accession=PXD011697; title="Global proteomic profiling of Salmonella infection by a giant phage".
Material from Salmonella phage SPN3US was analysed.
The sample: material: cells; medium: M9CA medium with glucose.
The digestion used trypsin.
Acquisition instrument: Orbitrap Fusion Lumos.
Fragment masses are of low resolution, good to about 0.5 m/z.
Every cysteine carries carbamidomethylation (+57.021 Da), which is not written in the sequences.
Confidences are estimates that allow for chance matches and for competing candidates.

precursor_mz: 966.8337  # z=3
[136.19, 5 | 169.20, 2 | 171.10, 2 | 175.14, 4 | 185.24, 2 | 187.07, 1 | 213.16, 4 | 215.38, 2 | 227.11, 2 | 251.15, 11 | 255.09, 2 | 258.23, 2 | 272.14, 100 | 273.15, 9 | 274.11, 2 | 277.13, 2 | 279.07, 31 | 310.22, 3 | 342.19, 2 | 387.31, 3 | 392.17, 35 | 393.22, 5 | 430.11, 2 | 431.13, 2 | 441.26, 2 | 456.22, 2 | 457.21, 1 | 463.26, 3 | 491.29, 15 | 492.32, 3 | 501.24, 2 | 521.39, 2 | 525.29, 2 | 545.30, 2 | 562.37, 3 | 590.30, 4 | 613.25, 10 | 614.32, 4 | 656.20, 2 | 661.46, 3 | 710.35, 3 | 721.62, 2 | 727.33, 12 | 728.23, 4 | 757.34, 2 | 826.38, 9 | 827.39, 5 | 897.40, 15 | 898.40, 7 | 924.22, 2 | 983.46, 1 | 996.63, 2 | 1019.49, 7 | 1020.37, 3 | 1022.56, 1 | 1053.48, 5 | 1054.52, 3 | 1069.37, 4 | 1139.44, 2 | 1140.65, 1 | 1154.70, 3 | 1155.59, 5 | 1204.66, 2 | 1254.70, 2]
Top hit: DYLVVATTRPETILGDTGVAVNPEDPR (prob. 0.50); else DYLVVATTRPETLLGDTGVAVNPEDPR (prob. 0.50)
Observed mass: 2897.479 Da
Assigned peaks (top candidate): {"136.19": "imm(Y)", "175.14": "y1+", "251.15": "a2+", "272.14": "y2+", "279.07": "b2+", "387.31": "y3+", "392.17": "b3+", "393.22": "b3+ M+1", "463.26": "a4+", "491.29": "b4+", "492.32": "b4+ M+1", "562.37": "a5+", "590.30": "b5+", "613.25": "y5+", "614.32": "y5+ M+1", "661.46": "b6+", "710.35": "y6-NH3+", "727.33": "y6+", "728.23": "y6+ M+1", "826.38": "y7+", "897.40": "y8+", "898.40": "y8+ M+1", "1019.49": "b9+", "1020.37": "b9+ M+1", "1053.48": "y10+", "1054.52": "y10+ M+1", "1154.70": "y11+", "1204.66": "y23++"}